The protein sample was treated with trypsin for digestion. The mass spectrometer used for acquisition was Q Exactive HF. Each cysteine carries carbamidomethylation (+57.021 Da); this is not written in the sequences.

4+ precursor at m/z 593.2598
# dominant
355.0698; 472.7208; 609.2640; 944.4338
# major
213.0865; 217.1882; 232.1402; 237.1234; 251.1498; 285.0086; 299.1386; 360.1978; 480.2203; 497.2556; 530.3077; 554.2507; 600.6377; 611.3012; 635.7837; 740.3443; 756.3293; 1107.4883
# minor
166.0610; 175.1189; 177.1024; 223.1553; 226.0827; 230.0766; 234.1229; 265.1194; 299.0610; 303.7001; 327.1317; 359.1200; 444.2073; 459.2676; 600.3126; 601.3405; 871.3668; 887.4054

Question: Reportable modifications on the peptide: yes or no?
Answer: None.

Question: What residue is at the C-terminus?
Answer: Residue: arginine (R).

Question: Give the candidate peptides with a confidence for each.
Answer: IHNDEFNETYYGFENHQGR
Confidence: almost certain, 99%

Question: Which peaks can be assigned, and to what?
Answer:
| m/z | ion |
|---|---|
| 175.1189 | y1 |
| 223.1553 | a2 |
| 230.0766 | internal-ND |
| 232.1402 | y2 |
| 237.1234 | internal-TY-CO |
| 251.1498 | b2 |
| 265.1194 | internal-TY |
| 299.1386 | internal-YY-CO |
| 327.1317 | internal-YY |
| 359.1200 | internal-NDE |
| 360.1978 | y3 |
| 444.2073 | y7^2 |
| 472.7208 | y8^2 |
| 480.2203 | b4 |
| 497.2556 | y4 |
| 554.2507 | y9^2 |
| 609.2640 | b5 |
| 611.3012 | y5 |
| 635.7837 | y10^2 |
| 740.3443 | y6 |
| 756.3293 | b6 |
| 871.3668 | b14-H2O^2 |
| 887.4054 | y7 |
| 944.4338 | y8 |
| 1107.4883 | y9 |

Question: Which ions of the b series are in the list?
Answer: b2, b4, b5 and b6.

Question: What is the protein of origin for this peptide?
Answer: Lipid II isoglutaminyl synthase (glutamine-hydrolyzing) subunit GatD (gatD, A0AAX1K316), residues 150 to 168.